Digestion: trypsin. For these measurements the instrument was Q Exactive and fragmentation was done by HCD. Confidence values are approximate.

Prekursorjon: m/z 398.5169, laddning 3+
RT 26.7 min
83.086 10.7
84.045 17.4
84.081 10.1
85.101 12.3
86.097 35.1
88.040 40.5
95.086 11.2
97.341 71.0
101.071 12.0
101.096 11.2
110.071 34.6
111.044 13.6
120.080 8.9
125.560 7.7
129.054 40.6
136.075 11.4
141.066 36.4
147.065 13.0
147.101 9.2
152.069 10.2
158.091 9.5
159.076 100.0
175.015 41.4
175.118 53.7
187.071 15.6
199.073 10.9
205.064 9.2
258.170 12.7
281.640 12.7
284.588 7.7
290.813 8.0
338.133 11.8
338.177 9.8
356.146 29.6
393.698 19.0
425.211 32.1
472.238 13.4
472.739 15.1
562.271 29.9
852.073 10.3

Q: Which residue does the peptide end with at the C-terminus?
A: Arginine, R.

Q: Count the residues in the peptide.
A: The peptide has 10 residues.

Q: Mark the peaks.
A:
* 175.118 = y1 +R
* 338.177 = y2 +Y
* 425.211 = y3 +S
* 562.271 = y4 +H
* 281.640 = y4^2
* 187.071 = b2 +DA
* 158.091 = y1-NH3
* 393.698 = y6-NH3^2
* 88.040 = a1
* 159.076 = a2
* 205.064 = int. GM[Oxidation]
* 84.045 = immonium Q-NH3
* 86.097 = immonium L/I
* 101.071 = immonium Q
* 110.071 = immonium H
* 136.075 = immonium Y

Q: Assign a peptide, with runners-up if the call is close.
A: DAGM[Oxidation]QLHSYR
Assignment confidence: almost certain